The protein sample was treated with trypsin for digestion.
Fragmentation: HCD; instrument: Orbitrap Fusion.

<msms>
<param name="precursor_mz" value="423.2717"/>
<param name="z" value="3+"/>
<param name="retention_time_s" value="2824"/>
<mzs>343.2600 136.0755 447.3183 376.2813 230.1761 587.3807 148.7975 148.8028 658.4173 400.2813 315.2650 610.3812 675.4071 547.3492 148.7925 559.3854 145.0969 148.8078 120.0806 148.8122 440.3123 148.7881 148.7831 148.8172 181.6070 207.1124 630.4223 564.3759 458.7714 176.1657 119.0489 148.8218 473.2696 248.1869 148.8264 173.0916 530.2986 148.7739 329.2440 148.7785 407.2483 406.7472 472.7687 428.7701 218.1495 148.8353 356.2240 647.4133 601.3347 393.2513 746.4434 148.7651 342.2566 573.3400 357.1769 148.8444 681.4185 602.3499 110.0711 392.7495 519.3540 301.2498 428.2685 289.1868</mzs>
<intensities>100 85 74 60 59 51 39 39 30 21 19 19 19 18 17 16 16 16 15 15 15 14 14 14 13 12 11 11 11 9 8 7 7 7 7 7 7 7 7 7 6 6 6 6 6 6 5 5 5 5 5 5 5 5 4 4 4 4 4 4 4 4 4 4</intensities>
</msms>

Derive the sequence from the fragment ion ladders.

Precursor record: m/z 423.2717 | charge 3+ | neutral mass 1266.793 Da.

y-ion series, C-terminus onward, starting at 19.018 (water plus a proton):
y1 376.2813: +357.2635 = K(+229.16)
y2 447.3183: +71.0370 = A
y3 610.3812: +163.0629 = Y
y4 681.4185: +71.0373 = A
Gap between the last y ion and the whole peptide (MH+): 586.38 = a gap, left open

The b ions, taken from the N-terminus, build up from a proton (1.007):
b1 343.2600: +342.2527 = L/I with the terminal +229.16
b2 440.3123: +97.0523 = P
b3 587.3807: +147.0684 = F
b4 658.4173: +71.0366 = A
Spacing between the final b ion and MH+ minus water: 591.37 = a gap, left open

The matched sequence, (tmt)-LPFAYAK(tmt), has a theoretical mass of 1266.774 Da. The mass differences alone cannot distinguish L from I.

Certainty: 98%
Labelled peaks:
| m/z | ion |
|---|---|
| 120.0806 | Imm-F |
| 136.0755 | Imm-Y |
| 315.2650 | a1+ |
| 343.2600 | b1+ |
| 376.2813 | y1+ |
| 440.3123 | b2+ |
| 447.3183 | y2+ |
| 559.3854 | a3+ |
| 587.3807 | b3+ |
| 610.3812 | y3+ |
| 630.4223 | a4+ |
| 658.4173 | b4+ |
| 681.4185 | y4+ |